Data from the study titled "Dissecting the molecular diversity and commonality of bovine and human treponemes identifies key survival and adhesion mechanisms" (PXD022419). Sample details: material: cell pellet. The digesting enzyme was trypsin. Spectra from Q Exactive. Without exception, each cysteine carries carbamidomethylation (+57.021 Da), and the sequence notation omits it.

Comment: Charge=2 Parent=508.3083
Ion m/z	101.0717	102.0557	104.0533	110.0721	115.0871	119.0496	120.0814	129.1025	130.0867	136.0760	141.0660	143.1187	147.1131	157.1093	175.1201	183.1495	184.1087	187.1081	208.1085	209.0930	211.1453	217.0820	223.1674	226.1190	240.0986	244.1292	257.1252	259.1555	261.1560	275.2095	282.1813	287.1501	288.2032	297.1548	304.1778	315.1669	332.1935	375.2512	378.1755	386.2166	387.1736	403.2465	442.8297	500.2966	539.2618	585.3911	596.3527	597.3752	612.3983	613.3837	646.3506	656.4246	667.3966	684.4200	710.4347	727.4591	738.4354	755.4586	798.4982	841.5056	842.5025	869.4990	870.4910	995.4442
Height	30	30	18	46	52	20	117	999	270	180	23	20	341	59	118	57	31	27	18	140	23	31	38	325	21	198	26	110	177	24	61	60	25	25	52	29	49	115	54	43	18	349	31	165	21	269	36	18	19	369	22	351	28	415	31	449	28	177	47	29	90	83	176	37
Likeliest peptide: RFVPIAANK
Confidence in the match: secure
Formula: C47H78N14O11
Matched intensity: 73%
Cleavages seen: 7 of 8
From protein: Aspartate-semialdehyde dehydrogenase (asd, A0AAE6M775)
Observed mass: 1014.602 Da
Stretches of unproven order: R1-F2
Annotation: 129.1025 = y1-H2O, 727.4591 = a7, 684.4200 = b6, 613.3837 = b5, 656.4246 = a6, 403.2465 = b3, 147.1131 = y1, 130.0867 = y1-NH3, 585.3911 = a5, 244.1292 = y2-NH3, 261.1560 = y2, 755.4586 = b7, 500.2966 = b4, 120.0814 = immonium F, 375.2512 = a3, 869.4990 = b8, 282.1813 = int. PIA, 287.1501 = b2-NH3, 183.1495 = int. PI-CO, 304.1778 = b2, 332.1935 = y3, 386.2166 = b3-NH3, 596.3527 = b5-NH3, 315.1669 = y3-NH3, 841.5056 = a8, 738.4354 = b7-NH3, 667.3966 = b6-NH3, 257.1252 = int. AAN, 211.1453 = int. PI